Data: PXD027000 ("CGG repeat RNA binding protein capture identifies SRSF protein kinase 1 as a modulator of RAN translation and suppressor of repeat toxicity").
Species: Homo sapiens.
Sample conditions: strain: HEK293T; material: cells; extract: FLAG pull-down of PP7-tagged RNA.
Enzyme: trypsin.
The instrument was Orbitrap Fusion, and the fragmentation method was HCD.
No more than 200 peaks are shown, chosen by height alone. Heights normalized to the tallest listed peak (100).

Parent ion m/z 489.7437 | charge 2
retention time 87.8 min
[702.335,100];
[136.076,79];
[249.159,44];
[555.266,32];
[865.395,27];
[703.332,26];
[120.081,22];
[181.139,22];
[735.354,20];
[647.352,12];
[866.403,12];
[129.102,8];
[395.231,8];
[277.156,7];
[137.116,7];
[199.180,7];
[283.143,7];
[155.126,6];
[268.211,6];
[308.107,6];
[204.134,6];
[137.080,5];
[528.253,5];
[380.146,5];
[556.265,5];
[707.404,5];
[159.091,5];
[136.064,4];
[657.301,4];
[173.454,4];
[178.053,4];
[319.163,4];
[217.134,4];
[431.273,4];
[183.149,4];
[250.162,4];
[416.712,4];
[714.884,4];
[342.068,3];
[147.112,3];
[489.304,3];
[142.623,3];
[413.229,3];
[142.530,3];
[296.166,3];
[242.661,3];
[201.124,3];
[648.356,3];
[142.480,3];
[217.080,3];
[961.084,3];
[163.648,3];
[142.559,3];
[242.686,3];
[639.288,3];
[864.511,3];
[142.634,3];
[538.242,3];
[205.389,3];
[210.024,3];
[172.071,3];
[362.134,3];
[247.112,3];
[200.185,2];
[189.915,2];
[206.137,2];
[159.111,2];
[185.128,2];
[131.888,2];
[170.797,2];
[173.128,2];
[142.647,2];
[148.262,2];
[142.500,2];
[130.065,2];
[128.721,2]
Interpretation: LYFC[Carbamidomethyl]VDR[Label:13C(6)], very strong
Modifications: carbamidomethylation on C4 and a heavy SILAC label on R7 | Molecular formula: C38[13C]6H65N11O12S | Monoisotopic mass: 977.4736 Da | Intensity explained: 63% | Neutral mass: 977.473 Da | Order taken from the database: none
Annotation:
F immonium	120.08
Y immonium	136.08
Y immonium M+1	137.08
y1	181.14
a2	249.16
a2 M+1	250.16
b2	277.16
y2	296.17
int FC[Carbamidomethyl]	308.11
y3	395.23
y4-NH3	538.24
y4	555.27
y4 M+1	556.27
y5	702.34
y5 M+1	703.33
y6	865.40
y6 M+1	866.40